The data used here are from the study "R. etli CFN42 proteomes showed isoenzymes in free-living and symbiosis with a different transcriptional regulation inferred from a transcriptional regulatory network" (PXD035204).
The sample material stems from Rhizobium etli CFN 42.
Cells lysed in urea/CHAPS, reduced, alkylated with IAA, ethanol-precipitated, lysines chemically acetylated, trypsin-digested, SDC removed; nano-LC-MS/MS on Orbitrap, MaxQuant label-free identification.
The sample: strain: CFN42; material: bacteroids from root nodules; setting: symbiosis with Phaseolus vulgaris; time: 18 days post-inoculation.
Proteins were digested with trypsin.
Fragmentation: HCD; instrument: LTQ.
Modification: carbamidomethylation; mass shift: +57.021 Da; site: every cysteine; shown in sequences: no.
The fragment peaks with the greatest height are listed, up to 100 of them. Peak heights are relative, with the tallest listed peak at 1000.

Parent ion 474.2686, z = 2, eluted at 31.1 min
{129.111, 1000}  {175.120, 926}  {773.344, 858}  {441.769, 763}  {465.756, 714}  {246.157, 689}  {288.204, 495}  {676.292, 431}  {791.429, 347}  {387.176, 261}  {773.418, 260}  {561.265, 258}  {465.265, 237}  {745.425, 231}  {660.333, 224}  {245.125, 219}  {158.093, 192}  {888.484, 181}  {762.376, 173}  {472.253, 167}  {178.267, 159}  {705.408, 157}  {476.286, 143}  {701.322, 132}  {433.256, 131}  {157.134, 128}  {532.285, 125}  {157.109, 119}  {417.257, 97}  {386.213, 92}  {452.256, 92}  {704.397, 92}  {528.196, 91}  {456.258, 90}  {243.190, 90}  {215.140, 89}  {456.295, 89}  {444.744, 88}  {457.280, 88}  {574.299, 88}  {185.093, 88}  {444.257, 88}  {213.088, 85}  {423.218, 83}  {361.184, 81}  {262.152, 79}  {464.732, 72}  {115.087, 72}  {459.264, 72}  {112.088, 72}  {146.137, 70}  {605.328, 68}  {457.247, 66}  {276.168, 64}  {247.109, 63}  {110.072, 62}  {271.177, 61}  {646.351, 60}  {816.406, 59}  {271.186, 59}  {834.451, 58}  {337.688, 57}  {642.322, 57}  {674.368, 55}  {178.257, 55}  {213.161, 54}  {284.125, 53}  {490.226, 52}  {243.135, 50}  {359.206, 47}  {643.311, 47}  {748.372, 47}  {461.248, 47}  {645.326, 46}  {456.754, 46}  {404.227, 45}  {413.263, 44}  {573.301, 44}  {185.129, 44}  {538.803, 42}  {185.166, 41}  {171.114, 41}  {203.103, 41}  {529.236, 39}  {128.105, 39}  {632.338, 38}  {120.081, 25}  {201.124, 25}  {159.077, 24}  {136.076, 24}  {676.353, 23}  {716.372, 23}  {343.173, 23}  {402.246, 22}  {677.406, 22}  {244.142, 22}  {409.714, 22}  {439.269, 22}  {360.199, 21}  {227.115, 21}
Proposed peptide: RSVETSLR
Assignment confidence: firm
Mods: none
Formula: C38H70N14O14
Theoretical neutral mass: 946.5196 Da
Mass error: +3.2 ppm
Bonds covered: 7 of 7
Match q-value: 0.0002
Taxon: Rhizobium etli
Observed mass: 946.523 Da
Order taken from the database: none
Fragment matches:
y1	175.120
precursor-NH3^2	465.756
y2	288.204
y7	791.429
b7	773.418
precursor-H2O^2	465.265
a7	745.425
b6	660.333
y1-NH3	158.093
b4	472.253
y4	476.286
y1-H2O	157.109
y6	704.397
a4	444.257
imm. R-NH3	112.088
y5	605.328
y2-NH3	271.177
b6-H2O	642.322
b6-NH3	643.311
b5	573.301
a6	632.338
b2	244.142
b2-NH3	227.115